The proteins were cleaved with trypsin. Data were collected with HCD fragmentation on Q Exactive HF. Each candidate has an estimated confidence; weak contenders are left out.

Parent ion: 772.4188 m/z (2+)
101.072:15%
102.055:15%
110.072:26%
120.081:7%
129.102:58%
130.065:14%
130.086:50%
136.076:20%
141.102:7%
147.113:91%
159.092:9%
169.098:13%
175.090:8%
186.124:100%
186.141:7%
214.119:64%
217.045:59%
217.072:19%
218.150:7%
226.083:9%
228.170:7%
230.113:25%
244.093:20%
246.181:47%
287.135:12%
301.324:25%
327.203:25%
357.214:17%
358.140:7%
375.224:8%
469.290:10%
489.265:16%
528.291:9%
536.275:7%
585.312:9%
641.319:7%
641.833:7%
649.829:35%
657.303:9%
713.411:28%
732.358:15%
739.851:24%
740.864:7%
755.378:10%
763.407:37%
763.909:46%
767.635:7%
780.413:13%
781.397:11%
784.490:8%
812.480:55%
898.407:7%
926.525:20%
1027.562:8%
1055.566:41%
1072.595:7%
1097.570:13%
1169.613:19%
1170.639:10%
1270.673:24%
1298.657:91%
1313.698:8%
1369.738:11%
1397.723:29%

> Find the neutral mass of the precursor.
Evaluating 2 × (m/z − 1.00728) gives 1542.823 Da.

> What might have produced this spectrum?
NVVRMLVNENEVK (99%)

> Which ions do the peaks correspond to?
102.055: E immonium; 129.102: y1-H2O; 130.086: y1-NH3; 147.113: y1; 186.124: a2; 214.119: b2; 226.083: internal NE-H2O; 228.170: y2-H2O; 244.093: internal NE; 246.181: y2; 327.203: internal LVN; 357.214: b6++; 375.224: y3; 469.290: b4; 489.265: y4; 528.291: b9++; 585.312: b10++; 641.319: b11-NH3++; 649.829: b11++; 713.411: b6; 732.358: y6; 763.407: precursor-H2O++; 763.909: precursor-NH3++; 784.490: a7; 812.480: b7; 926.525: b8; 1055.566: b9; 1169.613: b10; 1298.657: b11; 1313.698: y11-NH3; 1397.723: b12

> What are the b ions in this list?
b2, b4, b6, b7, b8, b9, b10, b11 and b12.